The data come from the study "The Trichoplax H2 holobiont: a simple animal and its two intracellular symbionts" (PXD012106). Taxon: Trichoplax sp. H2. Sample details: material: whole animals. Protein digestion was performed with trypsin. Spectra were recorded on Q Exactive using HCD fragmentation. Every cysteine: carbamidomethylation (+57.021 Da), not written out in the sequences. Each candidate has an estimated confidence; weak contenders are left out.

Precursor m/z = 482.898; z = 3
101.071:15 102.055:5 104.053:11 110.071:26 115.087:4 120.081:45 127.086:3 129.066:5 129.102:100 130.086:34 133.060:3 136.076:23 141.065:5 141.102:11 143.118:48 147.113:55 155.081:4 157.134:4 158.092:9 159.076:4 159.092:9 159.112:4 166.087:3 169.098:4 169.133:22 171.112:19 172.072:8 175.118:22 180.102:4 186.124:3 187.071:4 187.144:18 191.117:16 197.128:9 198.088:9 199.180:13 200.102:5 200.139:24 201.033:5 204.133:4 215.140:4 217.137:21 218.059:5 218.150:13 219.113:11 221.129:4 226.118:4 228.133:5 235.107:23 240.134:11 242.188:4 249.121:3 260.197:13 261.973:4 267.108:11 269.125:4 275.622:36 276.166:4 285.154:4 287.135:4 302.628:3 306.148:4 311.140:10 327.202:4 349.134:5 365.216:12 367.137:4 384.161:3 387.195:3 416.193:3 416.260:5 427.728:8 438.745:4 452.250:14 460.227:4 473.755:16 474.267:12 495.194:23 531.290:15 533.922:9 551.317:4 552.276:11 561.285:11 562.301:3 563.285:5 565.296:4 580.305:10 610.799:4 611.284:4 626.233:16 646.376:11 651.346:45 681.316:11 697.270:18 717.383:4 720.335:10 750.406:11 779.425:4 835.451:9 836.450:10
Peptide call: DNHQMAVAQSFAK
How sure: 99%
Lower-ranked matches: -
Modifications: none
Monoisotopic mass: 1445.6721 Da
Intensity explained: 42%
Bond coverage: 10 of 12
Stretches of unproven order: D1-H3
Identified fragments:
101.071 → immonium Q
104.053 → immonium M
110.071 → immonium H
120.081 → immonium F
129.102 → y(1)-H2O
130.086 → y(1)-NH3
147.113 → y(1)
200.139 → y(2)-H2O
218.150 → y(2)
269.125 → AQS-H2O internal
287.135 → AQS internal
349.134 → b(6)++
365.216 → y(3)
367.137 → b(3)
452.250 → y(4)
495.194 → b(4)
562.301 → y(5)-H2O
563.285 → y(5)-NH3
580.305 → y(5)
626.233 → b(5)
651.346 → y(6)
697.270 → b(6)
750.406 → y(7)